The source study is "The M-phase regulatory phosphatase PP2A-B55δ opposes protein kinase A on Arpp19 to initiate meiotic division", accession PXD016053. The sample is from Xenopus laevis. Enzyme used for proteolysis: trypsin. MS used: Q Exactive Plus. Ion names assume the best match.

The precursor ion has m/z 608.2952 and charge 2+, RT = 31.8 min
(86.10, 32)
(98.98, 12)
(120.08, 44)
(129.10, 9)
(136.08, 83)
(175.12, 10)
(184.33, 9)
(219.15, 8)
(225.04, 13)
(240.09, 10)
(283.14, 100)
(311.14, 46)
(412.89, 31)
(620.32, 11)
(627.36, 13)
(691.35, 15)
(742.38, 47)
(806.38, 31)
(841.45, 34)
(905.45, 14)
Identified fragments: y1 +R at 175.12; y6 at 620.32; y7 +A at 691.35; y8 +D at 806.38; y9 +V at 905.45; b2 +YF at 311.14; y7-CH4SO at 627.36; y8-CH4SO at 742.38; y9-CH4SO at 841.45; a2 at 283.14; imm(F) at 120.08; imm(Y) at 136.08
Proposed peptides:
  YFVDAGAM[Oxidation]AVR (99%)
Modifications: oxidation on M8
Molecular formula: C54H82N14O16S
Theoretical neutral mass: 1214.5754 Da
Share of listed intensity explained: 78%